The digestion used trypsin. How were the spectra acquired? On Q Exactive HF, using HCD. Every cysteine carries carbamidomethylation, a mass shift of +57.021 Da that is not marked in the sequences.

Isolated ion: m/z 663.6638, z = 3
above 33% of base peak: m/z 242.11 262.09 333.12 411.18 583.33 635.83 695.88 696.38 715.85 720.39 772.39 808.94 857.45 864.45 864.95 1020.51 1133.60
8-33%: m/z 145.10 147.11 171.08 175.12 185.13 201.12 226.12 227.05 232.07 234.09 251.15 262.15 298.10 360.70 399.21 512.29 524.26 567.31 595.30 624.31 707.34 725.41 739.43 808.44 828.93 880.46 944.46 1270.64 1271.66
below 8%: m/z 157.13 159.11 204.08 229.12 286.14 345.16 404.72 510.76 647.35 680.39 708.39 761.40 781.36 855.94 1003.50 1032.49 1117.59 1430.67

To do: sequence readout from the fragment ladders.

Precursor m/z 663.6638 at 3+ works out to 1987.970 Da neutral mass.

y ladder from the C-terminus, baseline water + proton = 19.018:
y1 175.12: +156.10 = R
y2 262.15: +87.03 = S
y3 399.21: +137.06 = H
y4 512.29: +113.08 = L/I
y5 583.33: +71.04 = A
y6 720.39: +137.06 = H
y7 857.45: +137.06 = H
y8 1020.51: +163.06 = Y
y9 1133.60: +113.09 = L/I
From the last y ion to the whole peptide (MH+): 855.38 = a stretch that the mass alone does not identify

b series, N-terminal residue first, counted from a proton (1.007):
b2 262.09: +261.08 = a mass that would fit C(+57.02) + T, or M(+15.99) + N
b3 333.12: +71.03 = A

Given the precursor mass, the b ion at 333.12 and the y ion at 1133.60 break bonds that are 523.26 apart: a stretch that the mass alone does not identify

The steps fix <gap 261.08>A<gap 523.26>LYHHALHSR, where a mass stands for residues that they leave open. I and L are not distinguished.

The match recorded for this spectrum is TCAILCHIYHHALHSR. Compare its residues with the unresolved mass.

TC[Carbamidomethyl] weighs 261.078, for the gap of 261.08.
ILC[Carbamidomethyl]H weighs 523.258, for the gap of 523.26.
The peptide's calculated mass is 1987.962 Da.

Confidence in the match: secure
Explained peaks: 1020.51: y8 | 864.95: y14^2 isotope | 864.45: y14^2 | 720.39: y6 | 583.33: y5 | 772.39: y12^2 | 857.45: y7 | 333.12: b3 | 715.85: y11^2 | 262.09: b2 | 1133.60: y9 | 635.83: y10^2 | 411.18: int(LCH) | 512.29: y4 | 828.93: y13^2 | 175.12: y1 | 524.26: int(ILCH) | 360.70: y6^2 | 298.10: int(CH) | 399.21: y3 | 567.31: y9^2 | 232.07: int(CA) | 707.34: y11-NH3^2 | 251.15: int(HI) | 185.13: int(AI) | 944.46: y15^2 | 234.09: a2 | 262.15: y2 | 855.94: y14-NH3^2 | 157.13: int(AI-CO) | 204.08: int(CA-CO) | 345.16: int(CAI) | 510.76: y8^2